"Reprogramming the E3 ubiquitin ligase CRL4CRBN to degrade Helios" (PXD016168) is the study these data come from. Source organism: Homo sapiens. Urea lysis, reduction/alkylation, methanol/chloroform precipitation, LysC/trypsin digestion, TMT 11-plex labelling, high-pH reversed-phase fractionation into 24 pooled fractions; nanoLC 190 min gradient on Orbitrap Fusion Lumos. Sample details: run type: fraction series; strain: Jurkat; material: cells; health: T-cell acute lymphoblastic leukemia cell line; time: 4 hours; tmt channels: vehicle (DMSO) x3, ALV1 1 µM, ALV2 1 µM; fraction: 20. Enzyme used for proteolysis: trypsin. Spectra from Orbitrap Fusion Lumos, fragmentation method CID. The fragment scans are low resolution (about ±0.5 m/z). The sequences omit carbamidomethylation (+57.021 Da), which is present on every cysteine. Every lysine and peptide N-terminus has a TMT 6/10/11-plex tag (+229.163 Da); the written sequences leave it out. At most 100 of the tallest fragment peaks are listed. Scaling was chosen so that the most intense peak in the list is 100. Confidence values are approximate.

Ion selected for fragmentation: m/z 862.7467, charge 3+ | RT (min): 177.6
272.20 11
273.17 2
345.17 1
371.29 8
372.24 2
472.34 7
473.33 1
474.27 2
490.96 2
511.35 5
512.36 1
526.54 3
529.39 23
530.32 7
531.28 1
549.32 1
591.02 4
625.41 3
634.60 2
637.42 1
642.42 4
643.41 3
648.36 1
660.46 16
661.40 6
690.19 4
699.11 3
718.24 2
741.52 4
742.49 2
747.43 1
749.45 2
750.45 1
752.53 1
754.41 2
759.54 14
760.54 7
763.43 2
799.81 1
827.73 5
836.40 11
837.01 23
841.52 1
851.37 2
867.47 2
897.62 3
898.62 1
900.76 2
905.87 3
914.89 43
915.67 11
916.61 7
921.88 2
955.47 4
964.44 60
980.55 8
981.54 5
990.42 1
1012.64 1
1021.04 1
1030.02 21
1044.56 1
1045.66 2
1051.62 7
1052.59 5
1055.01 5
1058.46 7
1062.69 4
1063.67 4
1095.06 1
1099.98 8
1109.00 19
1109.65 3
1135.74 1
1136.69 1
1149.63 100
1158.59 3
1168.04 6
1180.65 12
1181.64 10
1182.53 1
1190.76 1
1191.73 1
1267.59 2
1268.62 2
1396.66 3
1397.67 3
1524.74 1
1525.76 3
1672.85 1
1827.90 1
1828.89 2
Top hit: DEYDDLAESEQFGVVMGTVPR
Assignment confidence: near certain
PTMs: only the fixed ones
Chemical formula: C109[13C]4H173N26[15N]O40S
Monoisotopic mass: 2585.2158 Da
Precursor mass error: +0.9 ppm
Matched intensity: 54%
Bond coverage: 12 of 20
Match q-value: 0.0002
From protein: Protein diaphanous homolog 1 (DIAPH1, O60610)
Location: 912-932
Precursor neutral mass: 2585.218 Da
Fragment ions: 964.44 (b15++), 914.89 (b14++), 529.39 (y5+), 1109.00 (b18++), 660.46 (y6+), 759.54 (y7+), 1180.65 (b8+), 272.20 (y2+), 836.40 (b12++), 1181.64 (b8+ 13C), 371.29 (y3+), 980.55 (b6+), 530.32 (y5+ 13C), 1051.62 (b7+), 760.54 (y7+ 13C), 472.34 (y4+), 661.40 (y6+ 13C), 511.35 (y5-H2O+), 981.54 (b6+ 13C), 1052.59 (b7+ 13C), 1062.69 (y10+), 642.42 (y6-H2O+), 741.52 (y7-H2O+), 1063.67 (y10+ 13C), 897.62 (y9-H2O+), 1397.67 (b10+ 13C), 699.11 (b10++), 1396.66 (b10+), 372.24 (y3+ 13C), 742.49 (y7-H2O+ 13C), 473.33 (y4+ 13C), 1524.74 (b11+), 898.62 (y9-H2O+ 13C), 1190.76 (y11+), 512.36 (y5-H2O+ 13C), 1191.73 (y11+ 13C), 1827.90 (b14+)